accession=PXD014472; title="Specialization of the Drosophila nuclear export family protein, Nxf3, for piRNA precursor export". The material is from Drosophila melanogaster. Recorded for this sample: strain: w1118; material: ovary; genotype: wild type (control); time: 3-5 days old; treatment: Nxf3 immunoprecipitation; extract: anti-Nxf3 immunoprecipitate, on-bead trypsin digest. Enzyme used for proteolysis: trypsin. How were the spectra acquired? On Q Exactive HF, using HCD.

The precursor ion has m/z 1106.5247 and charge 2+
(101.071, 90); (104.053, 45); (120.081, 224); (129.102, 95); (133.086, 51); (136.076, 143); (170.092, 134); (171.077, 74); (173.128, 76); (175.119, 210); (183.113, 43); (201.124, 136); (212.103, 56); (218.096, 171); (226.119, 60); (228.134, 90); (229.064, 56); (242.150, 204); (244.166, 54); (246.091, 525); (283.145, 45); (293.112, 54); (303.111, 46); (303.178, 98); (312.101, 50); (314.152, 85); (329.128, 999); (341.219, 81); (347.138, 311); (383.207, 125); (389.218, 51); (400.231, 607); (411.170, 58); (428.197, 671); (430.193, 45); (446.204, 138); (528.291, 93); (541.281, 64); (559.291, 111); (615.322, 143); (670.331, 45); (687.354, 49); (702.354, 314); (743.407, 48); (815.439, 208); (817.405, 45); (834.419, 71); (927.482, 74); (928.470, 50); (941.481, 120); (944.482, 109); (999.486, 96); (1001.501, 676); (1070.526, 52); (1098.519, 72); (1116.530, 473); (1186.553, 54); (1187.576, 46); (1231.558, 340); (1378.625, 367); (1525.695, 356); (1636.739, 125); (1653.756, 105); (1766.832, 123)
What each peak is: 175.119: y1 +R; 303.178: y2 +Q; 400.231: y3 +P; 528.291: y4 +Q; 615.322: y5 +S; 702.354: y6 +S; 815.439: y7 +I; 944.482: y8 +E; 1001.501: y9 +G; 1116.530: y10 +N[Deamidated]; 1231.558: y11 +D; 1378.625: y12 +F; 1525.695: y13 +F; 1653.756: y14 +Q; 1766.832: y15 +L; 246.091: b2 +NM; 347.138: b3 +T; 446.204: b4 +V; 559.291: b5 +L; 687.354: b6 +Q; 834.419: b7 +F; 383.207: y3-NH3; 1098.519: y10-H2O; 1636.739: y14-NH3; 229.064: b2-NH3; 329.128: b3-H2O; 428.197: b4-H2O; 541.281: b5-H2O; 218.096: a2; 173.128: int(TV-CO); 183.113: int(TV-H2O); 201.124: int(TV); 226.119: int(QP); 242.150: int(LQ); 341.219: int(VLQ); 389.218: int(LQF); 101.071: Imm-Q; 104.053: Imm-M; 120.081: Imm-F
Candidates, best first: {"NMTVLQFFDN[Deamidated]GEISSQPQR": 0.99}
Modifications: deamidation on N10 | Elemental formula: C95H146N26O33S | Mass error: +3.7 ppm | Matched intensity: 84% | Cleavages seen: 17 of 18 | Species: Drosophila melanogaster | Precursor neutral mass: 2211.035 Da